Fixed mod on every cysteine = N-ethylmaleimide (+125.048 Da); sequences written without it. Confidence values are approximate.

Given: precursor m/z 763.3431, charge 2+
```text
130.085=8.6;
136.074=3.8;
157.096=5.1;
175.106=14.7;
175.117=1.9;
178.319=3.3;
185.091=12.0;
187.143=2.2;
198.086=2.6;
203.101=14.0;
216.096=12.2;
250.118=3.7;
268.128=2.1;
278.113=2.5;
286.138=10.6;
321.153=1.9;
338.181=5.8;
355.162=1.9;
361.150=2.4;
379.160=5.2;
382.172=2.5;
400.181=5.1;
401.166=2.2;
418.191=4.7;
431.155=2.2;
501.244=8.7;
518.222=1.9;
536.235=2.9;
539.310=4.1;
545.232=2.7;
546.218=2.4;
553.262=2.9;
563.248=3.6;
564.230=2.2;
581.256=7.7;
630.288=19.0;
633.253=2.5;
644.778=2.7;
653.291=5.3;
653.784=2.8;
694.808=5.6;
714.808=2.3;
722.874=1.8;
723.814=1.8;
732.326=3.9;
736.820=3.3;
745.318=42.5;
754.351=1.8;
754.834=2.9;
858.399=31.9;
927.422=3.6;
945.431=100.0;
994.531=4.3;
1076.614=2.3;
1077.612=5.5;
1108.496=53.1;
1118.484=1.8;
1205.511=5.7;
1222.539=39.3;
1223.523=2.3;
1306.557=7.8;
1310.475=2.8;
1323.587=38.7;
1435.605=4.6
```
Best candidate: TTTNYSIDEYYR
How sure: 99%
Modifications: none | Calculated mass: 1524.6733 Da | Intensity explained: 84% | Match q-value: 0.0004 | Residues whose order the peaks leave open: none
Peak annotations: 175.117 [y1], 338.181 [y2], 501.244 [y3], 630.288 [y4], 745.318 [y5], 858.399 [y6], 945.431 [y7], 1108.496 [y8], 1222.539 [y9], 1323.587 [y10], 203.101 [b2], 418.191 [b4], 581.256 [b5], 321.153 [y2-NH3], 927.422 [y7-H2O], 1205.511 [y9-NH3], 1306.557 [y10-NH3], 653.291 [y10-H2O²⁺], 653.784 [y10-NH3²⁺], 185.091 [b2-H2O], 286.138 [b3-H2O], 400.181 [b4-H2O], 401.166 [b4-NH3], 563.248 [b5-H2O], 564.230 [b5-NH3], 175.106 [a2], 553.262 [a5], 754.834 [prec-NH3²⁺], 198.086 [internal TN-H2O], 216.096 [internal TN], 250.118 [internal NY-CO], 278.113 [internal NY], 361.150 [internal TNY-H2O], 379.160 [internal TNY], 136.074 [immonium Y]

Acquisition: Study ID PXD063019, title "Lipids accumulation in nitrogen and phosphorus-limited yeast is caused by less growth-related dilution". The study's record names Yarrowia lipolytica and Rhodotorula toruloides. Recorded for this sample: strain: IFO0880; material: cells; method: label-free data-dependent acquisition, Orbitrap Fusion Lumos. The sample was digested using trypsin. MS2 fragmentation method: HCD.